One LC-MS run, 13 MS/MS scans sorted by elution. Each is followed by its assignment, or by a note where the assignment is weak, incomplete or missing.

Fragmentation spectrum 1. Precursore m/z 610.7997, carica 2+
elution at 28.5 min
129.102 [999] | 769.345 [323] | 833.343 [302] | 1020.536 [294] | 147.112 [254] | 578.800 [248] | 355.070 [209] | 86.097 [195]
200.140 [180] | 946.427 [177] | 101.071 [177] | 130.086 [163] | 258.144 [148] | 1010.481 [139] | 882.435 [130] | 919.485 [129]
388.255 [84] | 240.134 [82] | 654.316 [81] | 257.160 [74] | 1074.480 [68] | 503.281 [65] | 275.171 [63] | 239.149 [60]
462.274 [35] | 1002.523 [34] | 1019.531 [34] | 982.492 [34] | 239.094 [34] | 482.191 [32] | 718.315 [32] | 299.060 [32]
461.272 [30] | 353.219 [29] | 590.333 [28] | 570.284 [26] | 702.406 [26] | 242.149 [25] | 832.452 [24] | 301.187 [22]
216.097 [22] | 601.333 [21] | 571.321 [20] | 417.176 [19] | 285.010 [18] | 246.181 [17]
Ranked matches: {"LM[+15.9949]RDADDLQK": "very likely"}
Formula: C49H85N15O19S
Theoretical neutral mass: 1219.5867 Da
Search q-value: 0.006
Peak labels: 86.097 -> imm. L/I; 101.071 -> imm. Q; 129.102 -> y1-H2O; 130.086 -> y1-NH3; 147.112 -> y1; 257.160 -> y2-H2O; 258.144 -> y2-NH3; 275.171 -> y2; 388.255 -> y3; 417.176 -> b7++; 503.281 -> y4; 578.800 -> prec-CH4SO++; 654.316 -> b6-CH4SO; 718.315 -> b6; 769.345 -> b7-CH4SO; 833.343 -> b7; 882.435 -> b8-CH4SO; 946.427 -> b8; 1010.481 -> b9-CH4SO; 1074.480 -> b9

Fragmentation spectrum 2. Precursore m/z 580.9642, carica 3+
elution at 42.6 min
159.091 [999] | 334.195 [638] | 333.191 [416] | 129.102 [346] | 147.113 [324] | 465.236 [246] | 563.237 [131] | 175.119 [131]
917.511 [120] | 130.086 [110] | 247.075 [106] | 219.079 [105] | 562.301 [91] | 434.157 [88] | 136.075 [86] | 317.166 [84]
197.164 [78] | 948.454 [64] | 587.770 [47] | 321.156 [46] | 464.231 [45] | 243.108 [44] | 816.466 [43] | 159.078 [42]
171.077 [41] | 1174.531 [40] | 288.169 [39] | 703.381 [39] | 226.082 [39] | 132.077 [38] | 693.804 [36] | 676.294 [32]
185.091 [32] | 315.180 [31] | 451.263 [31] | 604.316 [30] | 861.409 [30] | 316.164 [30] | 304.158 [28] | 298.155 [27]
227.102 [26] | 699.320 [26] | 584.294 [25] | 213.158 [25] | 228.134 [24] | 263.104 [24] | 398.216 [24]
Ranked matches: {"KILPDPESGKNEEER": "very likely"}
Formula: C73H121N21O28
Theoretical neutral mass: 1739.8690 Da
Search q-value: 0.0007
Peak labels: 175.119 -> y1; 304.158 -> y2; 587.770 -> y10++; 676.294 -> y5; 693.804 -> y12++; 861.409 -> y7; 948.454 -> y8; 1174.531 -> y10

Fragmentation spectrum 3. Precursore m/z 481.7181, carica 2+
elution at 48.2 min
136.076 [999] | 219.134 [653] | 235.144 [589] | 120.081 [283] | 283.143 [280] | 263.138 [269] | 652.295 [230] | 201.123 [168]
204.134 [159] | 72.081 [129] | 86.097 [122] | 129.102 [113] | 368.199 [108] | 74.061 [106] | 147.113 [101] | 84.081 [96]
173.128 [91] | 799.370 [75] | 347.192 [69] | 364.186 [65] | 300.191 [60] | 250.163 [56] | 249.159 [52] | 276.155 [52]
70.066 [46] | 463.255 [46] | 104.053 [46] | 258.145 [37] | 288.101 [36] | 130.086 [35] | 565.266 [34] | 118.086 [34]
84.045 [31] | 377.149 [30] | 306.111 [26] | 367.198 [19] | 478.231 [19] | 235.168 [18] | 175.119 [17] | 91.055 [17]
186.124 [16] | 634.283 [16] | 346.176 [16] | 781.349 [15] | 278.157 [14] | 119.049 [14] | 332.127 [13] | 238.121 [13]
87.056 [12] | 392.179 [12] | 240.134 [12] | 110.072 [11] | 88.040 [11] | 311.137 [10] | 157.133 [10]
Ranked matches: {"YFSSMAEK": "near certain"}
Formula: C43H63N9O14S
Theoretical neutral mass: 961.4215 Da
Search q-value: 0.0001
Peak labels: 84.045 -> imm. E-H2O; 84.081 -> imm. K-NH3; 104.053 -> imm. M; 120.081 -> imm. F; 129.102 -> y1-H2O; 130.086 -> y1-NH3; 136.076 -> imm. Y; 147.113 -> y1; 258.145 -> y2-H2O; 276.155 -> y2; 283.143 -> a2; 288.101 -> internal SSM-H2O; 306.111 -> internal SSM; 311.137 -> b2; 332.127 -> internal MAE; 347.192 -> y3; 377.149 -> internal SSMA; 478.231 -> y4; 565.266 -> y5; 634.283 -> y6-H2O; 652.295 -> y6; 781.349 -> y7-H2O; 799.370 -> y7

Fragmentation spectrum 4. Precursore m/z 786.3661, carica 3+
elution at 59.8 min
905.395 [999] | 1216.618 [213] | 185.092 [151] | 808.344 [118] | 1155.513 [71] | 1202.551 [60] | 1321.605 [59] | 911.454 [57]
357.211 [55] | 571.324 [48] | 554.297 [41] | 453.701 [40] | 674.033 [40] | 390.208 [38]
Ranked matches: {"KNLNTPNEDEPSIPSTDDNTR": "very likely"}
Formula: C95H153N29O41
Theoretical neutral mass: 2356.0779 Da
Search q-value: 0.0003
Peak labels: 185.092 -> internal PS; 390.208 -> y3; 554.297 -> b5-NH3; 571.324 -> b5; 808.344 -> y7; 905.395 -> y8; 911.454 -> b8; 1155.513 -> b10; 1202.551 -> y11; 1321.605 -> b12-H2O

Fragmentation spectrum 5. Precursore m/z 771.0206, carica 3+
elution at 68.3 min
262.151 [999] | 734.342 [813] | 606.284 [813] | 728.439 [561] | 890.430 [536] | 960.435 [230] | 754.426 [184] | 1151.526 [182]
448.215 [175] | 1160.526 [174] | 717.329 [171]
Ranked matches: {"KYVYNYEAESSSGVQGTADSR": "very likely"}
Formula: C98H147N27O38
Theoretical neutral mass: 2310.0400 Da
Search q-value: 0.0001
Peak labels: 262.151 -> y2; 448.215 -> y4; 606.284 -> y6; 734.342 -> y7; 890.430 -> y9; 1151.526 -> y12; 1160.526 -> b9

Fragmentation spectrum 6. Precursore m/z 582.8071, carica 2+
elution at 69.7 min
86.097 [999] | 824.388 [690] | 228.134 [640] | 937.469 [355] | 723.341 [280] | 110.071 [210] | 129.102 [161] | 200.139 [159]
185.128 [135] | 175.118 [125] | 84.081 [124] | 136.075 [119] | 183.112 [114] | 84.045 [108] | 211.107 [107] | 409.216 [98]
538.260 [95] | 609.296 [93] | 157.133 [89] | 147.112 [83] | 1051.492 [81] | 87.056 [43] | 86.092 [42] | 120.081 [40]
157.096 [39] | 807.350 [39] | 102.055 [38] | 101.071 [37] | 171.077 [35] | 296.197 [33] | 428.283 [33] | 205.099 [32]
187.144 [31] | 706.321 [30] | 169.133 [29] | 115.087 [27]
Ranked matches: {"LNITNAEAYR": "very likely"}
Formula: C50H81N15O17
Theoretical neutral mass: 1163.5935 Da
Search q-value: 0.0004
Peak labels: 84.045 -> imm. E-H2O; 86.097 -> imm. L/I; 87.056 -> imm. N; 102.055 -> imm. E; 136.075 -> imm. Y; 175.118 -> y1; 200.139 -> a2; 211.107 -> b2-NH3; 228.134 -> b2; 409.216 -> y3; 538.260 -> y4; 609.296 -> y5; 723.341 -> y6; 824.388 -> y7; 937.469 -> y8

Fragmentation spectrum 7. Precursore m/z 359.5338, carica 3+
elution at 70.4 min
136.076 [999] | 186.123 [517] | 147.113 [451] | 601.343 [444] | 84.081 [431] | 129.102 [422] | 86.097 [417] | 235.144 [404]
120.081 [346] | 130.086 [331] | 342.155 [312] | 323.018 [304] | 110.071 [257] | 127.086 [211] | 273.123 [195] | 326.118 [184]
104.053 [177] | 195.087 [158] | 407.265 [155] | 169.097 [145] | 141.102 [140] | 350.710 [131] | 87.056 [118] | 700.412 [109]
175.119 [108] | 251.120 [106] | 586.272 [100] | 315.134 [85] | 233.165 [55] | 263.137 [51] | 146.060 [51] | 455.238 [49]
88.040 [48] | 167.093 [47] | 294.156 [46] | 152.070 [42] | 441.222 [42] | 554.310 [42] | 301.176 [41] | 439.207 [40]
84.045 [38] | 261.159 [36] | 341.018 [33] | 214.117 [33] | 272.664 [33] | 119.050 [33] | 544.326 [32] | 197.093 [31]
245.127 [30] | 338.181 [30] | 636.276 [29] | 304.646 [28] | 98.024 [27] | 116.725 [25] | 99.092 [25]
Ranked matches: {"NVYVGHFIK": "near certain"}
Formula: C52H77N13O12
Theoretical neutral mass: 1075.5815 Da
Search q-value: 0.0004
Peak labels: 84.081 -> imm. K-NH3; 86.097 -> imm. L/I; 87.056 -> a1; 110.071 -> imm. H; 120.081 -> imm. F; 129.102 -> y1-H2O; 130.086 -> y1-NH3; 136.076 -> imm. Y; 147.113 -> y1; 167.093 -> internal GH-CO; 186.123 -> a2; 195.087 -> internal GH; 197.093 -> b2-NH3; 214.117 -> b2; 233.165 -> internal FI-CO; 235.144 -> internal VY-CO; 261.159 -> internal FI; 263.137 -> internal VY; 272.664 -> y4++; 294.156 -> internal VGH; 301.176 -> y5++; 342.155 -> internal GHF; 350.710 -> y6++; 407.265 -> y3; 441.222 -> internal VGHF; 455.238 -> internal GHFI; 544.326 -> y4; 601.343 -> y5; 700.412 -> y6

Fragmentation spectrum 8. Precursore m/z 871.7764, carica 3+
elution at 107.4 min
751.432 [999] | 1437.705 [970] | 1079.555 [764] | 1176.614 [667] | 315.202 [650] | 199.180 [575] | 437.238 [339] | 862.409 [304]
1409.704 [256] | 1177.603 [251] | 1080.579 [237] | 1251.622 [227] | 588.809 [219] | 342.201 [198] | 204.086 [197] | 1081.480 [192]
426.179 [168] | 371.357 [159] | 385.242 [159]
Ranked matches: {"LIDALESHRDTWPPAC[+57.0215]PPLEPAK": "very likely"}
Formula: C117H181N31O35S
Theoretical neutral mass: 2612.3057 Da
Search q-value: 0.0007
Peak labels: 199.180 -> a2; 315.202 -> y3; 342.201 -> b3; 426.179 -> internal PPAC[+57.0215]; 437.238 -> internal PPLE; 588.809 -> y11++; 751.432 -> y7; 1079.555 -> y10; 1176.614 -> y11; 1251.622 -> b11; 1437.705 -> b12

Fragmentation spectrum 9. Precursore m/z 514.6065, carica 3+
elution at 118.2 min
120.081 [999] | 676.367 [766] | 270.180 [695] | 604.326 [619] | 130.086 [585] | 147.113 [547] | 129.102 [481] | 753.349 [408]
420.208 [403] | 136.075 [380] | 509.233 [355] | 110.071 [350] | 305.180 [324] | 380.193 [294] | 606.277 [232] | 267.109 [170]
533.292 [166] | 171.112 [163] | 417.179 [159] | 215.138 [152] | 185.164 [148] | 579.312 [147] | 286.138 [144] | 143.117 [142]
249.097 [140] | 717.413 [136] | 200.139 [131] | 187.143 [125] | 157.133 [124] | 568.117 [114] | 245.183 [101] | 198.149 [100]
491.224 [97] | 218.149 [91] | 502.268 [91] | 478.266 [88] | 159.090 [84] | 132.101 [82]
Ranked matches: {"EHLEPFIPTSMIK": "near certain"}
Formula: C71H112N16O20S
Theoretical neutral mass: 1540.7960 Da
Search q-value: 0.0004
Peak labels: 110.071 -> imm. H; 120.081 -> imm. F; 129.102 -> y1-H2O; 130.086 -> y1-NH3; 147.113 -> y1; 249.097 -> b2-H2O; 267.109 -> b2; 286.138 -> internal PTS; 380.193 -> b3; 417.179 -> internal PTSM; 478.266 -> y4; 491.224 -> b4-H2O; 509.233 -> b4; 579.312 -> y5; 606.277 -> b5; 676.367 -> y6; 753.349 -> b6

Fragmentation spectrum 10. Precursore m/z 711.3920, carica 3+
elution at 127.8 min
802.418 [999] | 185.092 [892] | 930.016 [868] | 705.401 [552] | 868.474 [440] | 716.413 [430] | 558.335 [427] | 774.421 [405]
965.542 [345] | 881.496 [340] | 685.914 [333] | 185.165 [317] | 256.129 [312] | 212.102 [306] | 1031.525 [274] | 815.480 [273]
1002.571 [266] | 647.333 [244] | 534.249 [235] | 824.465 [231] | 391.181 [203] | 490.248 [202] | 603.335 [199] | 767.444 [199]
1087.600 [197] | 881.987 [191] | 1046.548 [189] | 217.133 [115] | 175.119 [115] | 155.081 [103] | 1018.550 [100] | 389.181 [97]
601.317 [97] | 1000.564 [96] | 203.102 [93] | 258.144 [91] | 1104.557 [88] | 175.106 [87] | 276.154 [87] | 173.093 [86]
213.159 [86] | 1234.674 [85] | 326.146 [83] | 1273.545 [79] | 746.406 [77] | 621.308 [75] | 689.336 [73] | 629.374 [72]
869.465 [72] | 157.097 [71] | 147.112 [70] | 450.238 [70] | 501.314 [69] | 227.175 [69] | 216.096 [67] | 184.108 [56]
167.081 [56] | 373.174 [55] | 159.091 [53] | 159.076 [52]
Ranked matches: {"TTAPNNYLVRPSFGLINVR": "very likely"}
Formula: C96H154N28O27
Theoretical neutral mass: 2131.1538 Da
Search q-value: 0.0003
Peak labels: 155.081 -> internal TA-H2O; 173.093 -> internal TA; 175.106 -> a2; 175.119 -> y1; 184.108 -> internal PN-CO; 185.092 -> b2-H2O; 185.165 -> internal LV-CO; 203.102 -> b2; 212.102 -> internal PN; 213.159 -> internal LV; 227.175 -> internal LI; 256.129 -> b3-H2O; 326.146 -> internal PNN; 389.181 -> internal PSFG; 501.314 -> y4; 629.374 -> y11++; 685.914 -> y12++; 705.401 -> prec-H2O+++; 767.444 -> y13++; 824.465 -> y14++; 881.496 -> y15++; 930.016 -> y16++; 965.542 -> y17++; 1002.571 -> y9

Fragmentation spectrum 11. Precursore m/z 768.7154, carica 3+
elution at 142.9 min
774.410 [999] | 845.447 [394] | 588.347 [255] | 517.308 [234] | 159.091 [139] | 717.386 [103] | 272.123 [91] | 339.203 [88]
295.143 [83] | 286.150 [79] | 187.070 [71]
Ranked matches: {"VDGIWNVEVGENFAGEATLQR": "very likely"}
Formula: C101H154N28O34
Theoretical neutral mass: 2303.1182 Da
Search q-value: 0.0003
Peak labels: 159.091 -> imm. W; 187.070 -> internal GE; 272.123 -> b3; 286.150 -> y2-NH3; 517.308 -> y4; 588.347 -> y5; 717.386 -> y6; 774.410 -> y7; 845.447 -> y8

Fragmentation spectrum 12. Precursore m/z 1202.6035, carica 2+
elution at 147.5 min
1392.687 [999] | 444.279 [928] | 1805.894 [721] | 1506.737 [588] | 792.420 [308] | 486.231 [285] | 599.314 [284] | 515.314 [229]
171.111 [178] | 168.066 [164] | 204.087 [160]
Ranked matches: {"GLEWIGEINPDSSTINYAPSLK": "very likely"}
Formula: C108H166N26O36
Theoretical neutral mass: 2403.1958 Da
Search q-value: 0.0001
Peak labels: 171.111 -> b2; 444.279 -> y4; 486.231 -> b4; 515.314 -> y5; 599.314 -> b5; 792.420 -> y7; 1392.687 -> y13; 1506.737 -> y14; 1805.894 -> y17

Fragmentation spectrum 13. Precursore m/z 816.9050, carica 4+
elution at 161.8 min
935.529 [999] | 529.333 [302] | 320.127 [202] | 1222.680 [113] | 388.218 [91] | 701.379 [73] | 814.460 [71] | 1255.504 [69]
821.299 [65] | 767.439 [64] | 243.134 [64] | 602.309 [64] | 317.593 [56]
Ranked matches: {"GGVDDEM[+15.9949]TLSAYITM[+15.9949]ALLESSLPATHPVVSK": "toss-up"}
Peak labels: 243.134 -> internal LE; 320.127 -> internal TM[+15.9949]A; 529.333 -> y5; 767.439 -> y7; 821.299 -> b8; 935.529 -> y9; 1222.680 -> y12; 1255.504 -> b12

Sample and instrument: Digestion of the proteins employed trypsin. Instrument = Q Exactive Plus.